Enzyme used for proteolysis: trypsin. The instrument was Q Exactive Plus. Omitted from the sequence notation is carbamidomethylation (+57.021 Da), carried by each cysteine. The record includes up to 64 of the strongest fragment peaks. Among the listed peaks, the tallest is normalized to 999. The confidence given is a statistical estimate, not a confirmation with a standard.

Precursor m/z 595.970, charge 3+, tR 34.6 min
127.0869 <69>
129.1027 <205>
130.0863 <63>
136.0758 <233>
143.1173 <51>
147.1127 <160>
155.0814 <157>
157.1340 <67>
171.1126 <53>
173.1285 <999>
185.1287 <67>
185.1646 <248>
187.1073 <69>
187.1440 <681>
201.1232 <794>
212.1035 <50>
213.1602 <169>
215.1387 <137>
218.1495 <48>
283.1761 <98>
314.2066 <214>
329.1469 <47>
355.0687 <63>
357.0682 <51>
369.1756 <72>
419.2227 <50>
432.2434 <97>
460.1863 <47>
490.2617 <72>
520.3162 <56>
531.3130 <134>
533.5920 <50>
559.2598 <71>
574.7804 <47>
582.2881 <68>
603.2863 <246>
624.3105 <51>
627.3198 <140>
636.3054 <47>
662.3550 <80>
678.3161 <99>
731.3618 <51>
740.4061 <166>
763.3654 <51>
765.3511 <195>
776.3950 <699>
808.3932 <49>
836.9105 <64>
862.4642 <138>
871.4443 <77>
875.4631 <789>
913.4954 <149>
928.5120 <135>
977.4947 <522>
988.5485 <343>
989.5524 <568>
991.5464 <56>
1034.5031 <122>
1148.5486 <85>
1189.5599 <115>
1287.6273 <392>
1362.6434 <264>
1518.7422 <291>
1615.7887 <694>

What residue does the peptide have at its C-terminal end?
That is lysine (K).

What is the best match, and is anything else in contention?
LGPGVDVNYMLHTQNK
Probability: 0.99

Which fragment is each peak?
147.1127 (y1+); 490.2617 (y4+); 627.3198 (y5+); 740.4061 (y6+); 871.4443 (y7+); 1034.5031 (y8+); 1148.5486 (y9+); 574.7804 (y9++); 624.3105 (y10++); 1362.6434 (y11+); 731.3618 (y12++); 1518.7422 (y13+); 1615.7887 (y14+); 808.3932 (y14++); 836.9105 (y15++); 171.1126 (b2+); 129.1027 (y1-H2O+); 130.0863 (y1-NH3+); 143.1173 (a2+); 212.1035 (internal-GPG); 329.1469 (internal-DVN); 369.1756 (internal-PGVD); 582.2881 (internal-PGVDVN); 136.0758 (Y immonium)